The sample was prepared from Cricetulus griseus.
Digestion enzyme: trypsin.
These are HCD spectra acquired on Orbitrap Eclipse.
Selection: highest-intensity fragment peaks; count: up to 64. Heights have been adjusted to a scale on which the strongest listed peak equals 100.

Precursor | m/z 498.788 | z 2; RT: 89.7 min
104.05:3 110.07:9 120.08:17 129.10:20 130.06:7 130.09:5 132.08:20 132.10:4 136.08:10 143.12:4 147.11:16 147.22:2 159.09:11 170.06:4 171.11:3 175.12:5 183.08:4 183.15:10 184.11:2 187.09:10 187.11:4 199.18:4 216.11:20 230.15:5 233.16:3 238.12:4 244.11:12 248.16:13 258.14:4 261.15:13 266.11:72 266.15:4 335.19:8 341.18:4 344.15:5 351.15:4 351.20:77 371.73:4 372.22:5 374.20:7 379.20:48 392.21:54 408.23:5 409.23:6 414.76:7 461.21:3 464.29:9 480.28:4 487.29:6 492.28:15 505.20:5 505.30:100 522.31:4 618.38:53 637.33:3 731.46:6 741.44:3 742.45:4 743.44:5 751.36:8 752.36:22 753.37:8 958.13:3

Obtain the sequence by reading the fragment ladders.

Precursor at m/z 498.788 and 2+, hence neutral mass 995.561 Da.

Starting from water plus a proton (19.018), the y series reads from the C-terminus:
y1 147.11: +128.09 = K
y2 248.16: +101.05 = T
y3 335.19: +87.03 = S
y4 392.21: +57.02 = G
y5 505.30: +113.09 = L/I
y6 618.38: +113.08 = L/I
y7 731.46: +113.08 = L/I
End of the y ladder to MH+: 265.11 = possibly H + Q

We read the b series from the N-terminus, starting from a proton (1.007):
b ion 266.11: +265.10 = possibly H + Q
b ion 379.20: +113.09 = L/I
b ion 492.28: +113.08 = L/I

Partial sequence: [265.10 Da]LLLGSTK. Leu and Ile weigh the same, so both are written L.

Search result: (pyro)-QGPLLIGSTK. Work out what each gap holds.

Gap 265.10 -> (pyro)-QGP (265.106)
Whole peptide: calculated 995.565 Da, measured 995.561.

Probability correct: 99%
Explained peaks:
mz,ion
147.11,y(1)+
248.16,y(2)+
335.19,y(3)+
392.21,y(4)+
505.30,y(5)+
618.38,y(6)+
731.46,y(7)+
414.76,y(8)++
266.11,b(3)+
379.20,b(4)+
492.28,b(5)+
129.10,y(1)-H2O+
130.09,y(1)-NH3+
230.15,y(2)-H2O+
374.20,y(4)-H2O+
487.29,y(5)-H2O+
238.12,a(3)+
351.20,a(4)+
464.29,a(5)+
143.12,internal-IG-CO
171.11,internal-IG
258.14,internal-IGS